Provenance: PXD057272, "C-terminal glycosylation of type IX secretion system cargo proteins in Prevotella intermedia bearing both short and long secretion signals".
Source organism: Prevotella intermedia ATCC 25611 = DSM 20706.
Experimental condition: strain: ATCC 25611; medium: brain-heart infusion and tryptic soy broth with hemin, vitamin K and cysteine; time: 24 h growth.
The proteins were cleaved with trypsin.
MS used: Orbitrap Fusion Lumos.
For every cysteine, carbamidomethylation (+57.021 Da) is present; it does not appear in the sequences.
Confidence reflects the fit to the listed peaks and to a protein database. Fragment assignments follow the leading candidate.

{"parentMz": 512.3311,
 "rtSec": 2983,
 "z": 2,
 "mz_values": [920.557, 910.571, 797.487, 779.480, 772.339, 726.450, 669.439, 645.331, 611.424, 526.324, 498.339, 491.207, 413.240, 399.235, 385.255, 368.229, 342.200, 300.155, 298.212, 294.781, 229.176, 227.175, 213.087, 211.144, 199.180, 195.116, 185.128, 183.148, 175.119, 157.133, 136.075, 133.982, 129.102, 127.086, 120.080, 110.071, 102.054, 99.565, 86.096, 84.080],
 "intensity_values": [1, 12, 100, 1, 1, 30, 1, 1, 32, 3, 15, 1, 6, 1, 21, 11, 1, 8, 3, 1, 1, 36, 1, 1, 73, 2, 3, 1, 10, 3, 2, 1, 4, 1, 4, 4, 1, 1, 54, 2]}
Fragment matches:
  86.10 immonium L/I
  157.13 int LA-CO
  175.12 y1
  183.15 int LP-CO
  185.13 int LA
  199.18 a2
  211.14 int LP
  227.18 b2
  298.21 b3
  300.16 int LAD
  342.20 int DLL
  368.23 y3-NH3
  385.26 y3
  413.24 b4
  498.34 y4
  526.32 b5
  611.42 y5
  726.45 y6
  779.48 y7-H2O
  797.49 y7
  910.57 y8
Putative peptide: LLADLLPLR, probability 0.99
Chemical formula: C48H86N12O12
Explained intensity: 93%
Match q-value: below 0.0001
Observed mass: 1022.648 Da